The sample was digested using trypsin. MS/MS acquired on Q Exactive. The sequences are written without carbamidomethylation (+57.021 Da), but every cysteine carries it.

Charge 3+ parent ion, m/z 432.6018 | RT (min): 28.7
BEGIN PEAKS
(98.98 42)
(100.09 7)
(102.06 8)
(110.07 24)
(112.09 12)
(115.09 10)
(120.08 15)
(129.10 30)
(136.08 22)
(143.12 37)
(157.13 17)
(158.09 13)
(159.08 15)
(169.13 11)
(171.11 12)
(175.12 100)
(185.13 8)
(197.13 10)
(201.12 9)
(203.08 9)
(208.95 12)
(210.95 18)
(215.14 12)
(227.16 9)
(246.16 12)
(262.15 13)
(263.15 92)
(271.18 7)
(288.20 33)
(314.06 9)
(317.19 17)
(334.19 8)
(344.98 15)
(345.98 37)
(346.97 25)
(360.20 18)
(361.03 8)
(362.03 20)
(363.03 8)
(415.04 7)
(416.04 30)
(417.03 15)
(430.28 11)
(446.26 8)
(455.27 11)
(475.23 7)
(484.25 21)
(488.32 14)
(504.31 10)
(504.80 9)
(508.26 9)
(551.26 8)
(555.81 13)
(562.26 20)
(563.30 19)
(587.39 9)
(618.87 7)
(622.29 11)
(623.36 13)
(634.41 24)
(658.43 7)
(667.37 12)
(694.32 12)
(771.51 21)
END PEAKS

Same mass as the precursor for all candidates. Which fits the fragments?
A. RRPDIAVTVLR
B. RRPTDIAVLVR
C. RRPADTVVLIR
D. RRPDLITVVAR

Which one? A, RRPDIAVTVLR.

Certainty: secure, 99%
Peaks accounted for:
y1	175.12
b4^2+	263.15
y2	288.20
y7	771.51
y4	488.32
y1-17	158.09
immonium R-17	112.09
b8^2+	455.27
b4-17	508.26
y5	587.39
b9^2+	504.80
b8-18^2+	446.26
y6	658.43
y2-17	271.18